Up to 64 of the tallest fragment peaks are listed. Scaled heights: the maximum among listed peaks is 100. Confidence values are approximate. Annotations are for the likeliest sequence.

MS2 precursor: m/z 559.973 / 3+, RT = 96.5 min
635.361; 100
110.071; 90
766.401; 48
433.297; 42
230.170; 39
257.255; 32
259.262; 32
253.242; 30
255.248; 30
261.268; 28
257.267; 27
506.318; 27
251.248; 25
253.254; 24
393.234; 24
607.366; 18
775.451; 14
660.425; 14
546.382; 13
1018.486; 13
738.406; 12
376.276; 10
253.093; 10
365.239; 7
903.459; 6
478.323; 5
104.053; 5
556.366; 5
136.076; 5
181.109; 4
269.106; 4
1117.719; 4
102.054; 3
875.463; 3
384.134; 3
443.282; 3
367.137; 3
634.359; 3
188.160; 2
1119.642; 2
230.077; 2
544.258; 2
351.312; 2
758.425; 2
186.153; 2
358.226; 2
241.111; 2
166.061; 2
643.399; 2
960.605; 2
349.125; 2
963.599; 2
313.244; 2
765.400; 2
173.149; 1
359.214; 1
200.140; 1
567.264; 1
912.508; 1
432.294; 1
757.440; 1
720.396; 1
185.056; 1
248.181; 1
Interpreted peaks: 102.05 -> E immonium | 104.05 -> M immonium | 110.07 -> H immonium | 136.08 -> Y immonium | 230.08 -> internal DN | 230.17 -> tag ion | 241.11 -> internal MH-CO | 253.09 -> internal HD | 269.11 -> internal MH | 365.24 -> a1 | 367.14 -> internal HDN | 376.28 -> y1 | 384.13 -> internal MHD | 393.23 -> b1 | 433.30 -> y2 | 478.32 -> a2 | 506.32 -> b2 | 546.38 -> y3 | 607.37 -> a3 | 635.36 -> b3 | 643.40 -> y4-NH3 | 660.43 -> y4 | 738.41 -> a4 | 757.44 -> y5-H2O | 758.43 -> y5-NH3 | 766.40 -> b4 | 775.45 -> y5 | 875.46 -> a5 | 903.46 -> b5 | 912.51 -> y6 | 1018.49 -> b6
Call: (tmt)-YLEMHDNIGK(tmt), probability 99%
Formula: C69[13C]8H122N16[15N]2O21S; Calculated mass: 1676.8962 Da; Intensity explained: 65%; Bonds covered: 9 of 9; Species: Mytilus galloprovincialis; Order not fixed by the main ion series: none

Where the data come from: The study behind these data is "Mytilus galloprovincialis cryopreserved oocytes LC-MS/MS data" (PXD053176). The analysed material came from Mytilus galloprovincialis. Sample details: material: oocytes; multiplexed conditions: seawater control, DMSO 1.5 M, ethylene glycol 1.5 M, each cryoprotectant with flash freezing or monitored slow freezing; fraction: 4. The digesting enzyme was trypsin. Spectra from LTQ Orbitrap Elite.